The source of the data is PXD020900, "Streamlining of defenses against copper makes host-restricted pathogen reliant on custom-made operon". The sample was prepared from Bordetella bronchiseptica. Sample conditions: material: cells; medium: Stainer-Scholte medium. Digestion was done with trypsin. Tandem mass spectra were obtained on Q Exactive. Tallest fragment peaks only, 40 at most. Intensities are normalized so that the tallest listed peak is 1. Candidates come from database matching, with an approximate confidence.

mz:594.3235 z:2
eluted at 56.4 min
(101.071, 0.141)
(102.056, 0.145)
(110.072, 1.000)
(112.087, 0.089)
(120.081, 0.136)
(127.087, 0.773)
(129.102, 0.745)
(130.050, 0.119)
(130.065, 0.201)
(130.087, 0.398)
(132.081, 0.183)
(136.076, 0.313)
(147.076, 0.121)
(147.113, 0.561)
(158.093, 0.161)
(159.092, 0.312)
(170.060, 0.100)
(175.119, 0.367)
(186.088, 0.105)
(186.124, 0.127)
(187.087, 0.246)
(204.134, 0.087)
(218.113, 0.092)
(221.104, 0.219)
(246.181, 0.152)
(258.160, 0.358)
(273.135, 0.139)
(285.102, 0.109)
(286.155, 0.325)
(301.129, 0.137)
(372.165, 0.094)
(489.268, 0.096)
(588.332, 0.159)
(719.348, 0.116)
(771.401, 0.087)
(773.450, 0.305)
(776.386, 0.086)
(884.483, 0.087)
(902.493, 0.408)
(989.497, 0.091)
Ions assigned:
mz,ion
147.11,y(1)
246.18,y(2)
489.27,y(4)
588.33,y(5)
773.45,y(7)
902.49,y(8)
286.16,b(2)
129.10,y(1)-H2O
130.09,y(1)-NH3
884.48,y(8)-H2O
258.16,a(2)
102.06,Imm-E
159.09,Imm-W
Plausible peptides: {"VWEGKVENVK": 0.98}
Modified residues: none
Mass error: -1.8 ppm
Backbone bonds with an ion: 6 of 9
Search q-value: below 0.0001
Protein match: serine-type D-Ala-D-Ala carboxypeptidase (L490_5024, A0ABR4RFS0)
Location: 329-338
Species: Bordetella bronchiseptica
Precursor neutral mass: 1186.632 Da
Order not fixed by the main ion series: V1-W2, G4-K5, E7-N8